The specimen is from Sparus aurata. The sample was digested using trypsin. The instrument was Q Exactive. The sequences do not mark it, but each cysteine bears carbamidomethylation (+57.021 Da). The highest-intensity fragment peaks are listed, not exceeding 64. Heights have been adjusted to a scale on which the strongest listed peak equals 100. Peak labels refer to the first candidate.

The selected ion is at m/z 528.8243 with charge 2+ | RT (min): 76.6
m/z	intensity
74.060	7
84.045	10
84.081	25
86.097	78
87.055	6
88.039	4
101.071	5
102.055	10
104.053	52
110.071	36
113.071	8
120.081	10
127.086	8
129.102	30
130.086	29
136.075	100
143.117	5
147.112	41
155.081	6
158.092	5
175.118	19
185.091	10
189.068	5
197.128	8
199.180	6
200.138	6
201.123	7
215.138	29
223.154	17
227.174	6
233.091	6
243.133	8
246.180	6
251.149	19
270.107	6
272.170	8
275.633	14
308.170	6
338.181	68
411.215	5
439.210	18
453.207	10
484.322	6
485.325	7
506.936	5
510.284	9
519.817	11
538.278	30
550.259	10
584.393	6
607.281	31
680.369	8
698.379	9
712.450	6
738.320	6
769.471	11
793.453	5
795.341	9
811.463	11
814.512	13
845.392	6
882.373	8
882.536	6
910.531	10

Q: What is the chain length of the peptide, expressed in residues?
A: The peptide is 9 residues long.

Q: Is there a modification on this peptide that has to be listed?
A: Negative.

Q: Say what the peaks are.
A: 84.05 is imm E-H2O, 84.08 is imm K-NH3, 86.10 is imm L/I, 88.04 is imm D, 102.06 is a1, 129.10 is y1-H2O, 130.09 is y1-NH3, 147.11 is y1, 215.14 is a2, 243.13 is b2, 246.18 is y2, 519.82 is prec-H2O 2+, 680.37 is b6-H2O, 698.38 is b6, 793.45 is b7-H2O, 811.46 is b7, 814.51 is y7, 882.54 is a8, 910.53 is b8

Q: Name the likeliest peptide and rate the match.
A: ELALRDLVK
How sure: high
Not ruled out: none close
Probable second peptide in the scan: HIGMVYSGMGPDYR (3+), giving 175.12 is y1, 251.15 is b2, 308.17 is b3, 338.18 is y2, 439.21 is b4, 453.21 is y3, 538.28 is b5, 550.26 is y4, 607.28 is y5, 738.32 is y6, 795.34 is y7, 845.39 is b8, 882.37 is y8